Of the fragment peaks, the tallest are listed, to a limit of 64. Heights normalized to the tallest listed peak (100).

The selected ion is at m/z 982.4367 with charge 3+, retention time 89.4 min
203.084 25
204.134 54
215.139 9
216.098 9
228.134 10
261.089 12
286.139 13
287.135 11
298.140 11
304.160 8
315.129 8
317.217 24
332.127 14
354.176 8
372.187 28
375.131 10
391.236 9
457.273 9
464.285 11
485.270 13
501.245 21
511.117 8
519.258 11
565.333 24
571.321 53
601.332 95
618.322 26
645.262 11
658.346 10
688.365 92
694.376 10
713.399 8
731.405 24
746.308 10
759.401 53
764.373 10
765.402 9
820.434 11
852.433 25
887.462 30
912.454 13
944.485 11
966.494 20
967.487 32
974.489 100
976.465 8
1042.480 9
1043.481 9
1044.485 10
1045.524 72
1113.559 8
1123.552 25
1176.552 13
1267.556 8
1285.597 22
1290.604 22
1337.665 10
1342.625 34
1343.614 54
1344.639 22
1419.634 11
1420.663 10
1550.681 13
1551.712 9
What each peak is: 304.160 y2 +ER | 601.332 y5 +PSI | 688.365 y6 +S | 759.401 y7 +A | 887.462 y8 +Q | 974.489 y9 +S | 1045.524 y10 +A | 1176.552 y11 +M | 1290.604 y12 +N | 1419.634 y13 +E | 1550.681 y14 +M | 203.084 b2 +AM | 332.127 b3 +E | 645.262 b7 | 746.308 b8 +T | 1267.556 b12 | 287.135 y2-NH3 | 216.098 int SQ | 261.089 int ME | 315.129 int EAGG | 375.131 int MEN
Potential peptides: {"AMEAGGQTTFC(+57.02)LQMENMASQASPSIER": "99%"}
Mods: carbamidomethylation on C11 | Elemental formula: C119H193N35O44S4 | Calculated monoisotopic mass: 2944.2823 Da | Precursor error: +2.0 ppm | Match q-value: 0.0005 | Species: Dreissena polymorpha | Neutral mass: 2944.288 Da | Order not fixed by the main ion series: A1-M2, A4-Q7, T9-L12, P23-I25, E26-R27

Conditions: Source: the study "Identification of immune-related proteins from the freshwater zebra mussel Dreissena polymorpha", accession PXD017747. This one is from Dreissena polymorpha. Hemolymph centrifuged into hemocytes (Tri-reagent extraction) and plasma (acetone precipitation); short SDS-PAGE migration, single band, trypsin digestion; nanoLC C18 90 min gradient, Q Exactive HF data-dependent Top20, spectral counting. Digest: trypsin. The spectra were recorded on Q Exactive HF.